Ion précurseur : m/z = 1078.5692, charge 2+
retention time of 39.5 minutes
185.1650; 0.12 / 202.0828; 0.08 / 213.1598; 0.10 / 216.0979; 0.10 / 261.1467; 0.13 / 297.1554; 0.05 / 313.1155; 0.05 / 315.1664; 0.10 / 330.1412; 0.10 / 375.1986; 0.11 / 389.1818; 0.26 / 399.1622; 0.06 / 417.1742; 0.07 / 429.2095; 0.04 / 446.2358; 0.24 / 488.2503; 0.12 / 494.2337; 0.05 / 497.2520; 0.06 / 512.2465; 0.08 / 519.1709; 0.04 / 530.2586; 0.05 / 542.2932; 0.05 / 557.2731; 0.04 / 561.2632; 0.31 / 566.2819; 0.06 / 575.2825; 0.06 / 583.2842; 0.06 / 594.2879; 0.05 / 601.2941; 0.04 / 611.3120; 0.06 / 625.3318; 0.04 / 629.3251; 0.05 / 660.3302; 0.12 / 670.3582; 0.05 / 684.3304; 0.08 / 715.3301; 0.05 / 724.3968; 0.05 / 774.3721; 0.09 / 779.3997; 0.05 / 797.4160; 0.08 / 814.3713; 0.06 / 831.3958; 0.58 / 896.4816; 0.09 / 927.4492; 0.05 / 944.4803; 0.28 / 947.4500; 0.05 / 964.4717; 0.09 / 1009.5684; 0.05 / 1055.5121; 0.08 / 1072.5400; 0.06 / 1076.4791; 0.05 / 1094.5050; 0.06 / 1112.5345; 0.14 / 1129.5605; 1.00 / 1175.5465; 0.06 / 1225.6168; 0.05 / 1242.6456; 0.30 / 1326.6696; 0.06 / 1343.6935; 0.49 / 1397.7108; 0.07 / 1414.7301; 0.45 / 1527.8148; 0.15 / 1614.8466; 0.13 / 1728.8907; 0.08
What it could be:
  LVSQNSLATIGQIGNVDANNK [99%]
Mods: none; Share of listed intensity explained: 76%; Bonds covered: 16 of 20; Residues the ladder does not order: L1-V2, S3-Q4, N19-K21
Peak labels: y3 375.1986, y4 446.2358, y5 561.2632, y6 660.3302, y7 774.3721, y8 831.3958, y9 944.4803, y10 1072.5400, y11 1129.5605, y12 1242.6456, y13 1343.6935, y14 1414.7301, y15 1527.8148, y16 1614.8466, y17 1728.8907, b2 213.1598, b5 542.2932, b6 629.3251, y4-NH3 429.2095, y8-NH3 814.3713, y9-NH3 927.4492, y10-NH3 1055.5121, y11-NH3 1112.5345, y12-NH3 1225.6168, y13-NH3 1326.6696, y14-NH3 1397.7108, b6-H2O 611.3120, b7-H2O 724.3968, b9-H2O 896.4816, b10-H2O 1009.5684, a2 185.1650, internal NS 202.0828, internal SQ 216.0979, internal VSQ-H2O 297.1554, internal VSQ 315.1664, internal SQN 330.1412, internal SQNS 417.1742

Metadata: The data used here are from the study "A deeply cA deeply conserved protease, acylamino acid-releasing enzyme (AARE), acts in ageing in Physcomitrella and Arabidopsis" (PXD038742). The sample: organism: Physcomitrella patens. For digestion, trypsin was used. The instrument used was Q Exactive.